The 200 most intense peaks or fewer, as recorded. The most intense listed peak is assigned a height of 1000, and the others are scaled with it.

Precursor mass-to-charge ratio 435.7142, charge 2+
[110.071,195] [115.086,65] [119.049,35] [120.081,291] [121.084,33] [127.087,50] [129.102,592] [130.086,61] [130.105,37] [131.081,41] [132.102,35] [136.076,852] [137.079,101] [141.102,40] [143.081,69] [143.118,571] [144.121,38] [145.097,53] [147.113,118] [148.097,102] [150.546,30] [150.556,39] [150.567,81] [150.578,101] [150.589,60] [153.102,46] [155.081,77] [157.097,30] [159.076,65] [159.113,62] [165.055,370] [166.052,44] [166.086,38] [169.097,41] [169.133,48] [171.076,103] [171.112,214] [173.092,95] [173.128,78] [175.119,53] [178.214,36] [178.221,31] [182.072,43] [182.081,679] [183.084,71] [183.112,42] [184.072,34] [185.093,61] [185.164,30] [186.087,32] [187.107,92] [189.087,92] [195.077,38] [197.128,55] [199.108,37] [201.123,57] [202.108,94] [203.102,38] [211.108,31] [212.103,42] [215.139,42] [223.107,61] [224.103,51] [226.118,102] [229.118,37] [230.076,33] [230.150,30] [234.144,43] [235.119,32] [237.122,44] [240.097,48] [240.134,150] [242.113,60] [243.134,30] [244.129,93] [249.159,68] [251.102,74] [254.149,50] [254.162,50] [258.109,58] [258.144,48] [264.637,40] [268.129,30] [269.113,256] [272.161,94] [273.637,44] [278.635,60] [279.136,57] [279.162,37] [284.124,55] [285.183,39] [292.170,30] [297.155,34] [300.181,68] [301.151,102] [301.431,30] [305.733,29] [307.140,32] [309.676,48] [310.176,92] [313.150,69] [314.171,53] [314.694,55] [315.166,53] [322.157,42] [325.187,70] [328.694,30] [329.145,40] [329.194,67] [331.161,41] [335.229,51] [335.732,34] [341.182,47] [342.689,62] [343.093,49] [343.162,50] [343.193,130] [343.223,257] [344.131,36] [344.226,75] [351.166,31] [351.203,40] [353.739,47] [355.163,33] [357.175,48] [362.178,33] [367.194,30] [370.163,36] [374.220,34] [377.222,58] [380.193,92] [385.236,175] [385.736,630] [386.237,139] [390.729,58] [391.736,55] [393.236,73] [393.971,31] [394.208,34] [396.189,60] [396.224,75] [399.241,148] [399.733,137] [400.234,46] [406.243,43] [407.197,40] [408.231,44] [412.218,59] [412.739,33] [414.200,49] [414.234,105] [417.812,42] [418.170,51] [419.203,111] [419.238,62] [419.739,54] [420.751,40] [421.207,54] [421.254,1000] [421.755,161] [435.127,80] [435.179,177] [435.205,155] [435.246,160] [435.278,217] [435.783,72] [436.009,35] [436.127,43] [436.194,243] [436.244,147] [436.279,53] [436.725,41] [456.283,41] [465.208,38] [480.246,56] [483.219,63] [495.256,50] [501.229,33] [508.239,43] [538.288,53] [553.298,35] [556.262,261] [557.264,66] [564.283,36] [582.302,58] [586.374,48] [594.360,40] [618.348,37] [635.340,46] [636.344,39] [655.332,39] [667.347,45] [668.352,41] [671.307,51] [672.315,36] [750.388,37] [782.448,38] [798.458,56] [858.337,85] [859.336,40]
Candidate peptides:
1) AVTAASTSY (prob. 0.99)
Molecular formula: C37H59N9O15 | Precursor mass error: +0.9 ppm | Intensity explained: 21% | Cleavages seen: 6 of 8 | From protein: RNA-binding protein 4 (RBM4, Q9BWF3) | Residues: 295-303 | Measured neutral mass: 869.414 Da | Residues the ladder does not order: A1-V2
Peak labels: 136.076 is imm(Y) | 182.081 is y1 | 143.118 is a2 | 269.113 is y2 | 171.112 is b2 | 386.237 is a5 | 414.234 is b5 | 226.118 is internal-TAA-H2O | 137.079 is imm(Y) isotope | 272.161 is b3 | 244.129 is internal-TAA | 396.224 is b5-H2O | 251.102 is y2-H2O | 183.084 is y1 isotope | 325.187 is b4-H2O | 254.149 is b3-H2O | 153.102 is b2-H2O | 331.161 is internal-TAAS | 144.121 is a2 isotope | 370.163 is y3

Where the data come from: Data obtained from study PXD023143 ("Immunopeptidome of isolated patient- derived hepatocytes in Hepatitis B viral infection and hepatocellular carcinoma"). Species sampled: Homo sapiens. Sample details: extract: HLA-I bound peptides (immunoprecipitation). Note that the peptides were measured with no protease digestion. The measurements used Orbitrap Fusion Lumos as the mass spectrometer and HCD for fragmentation.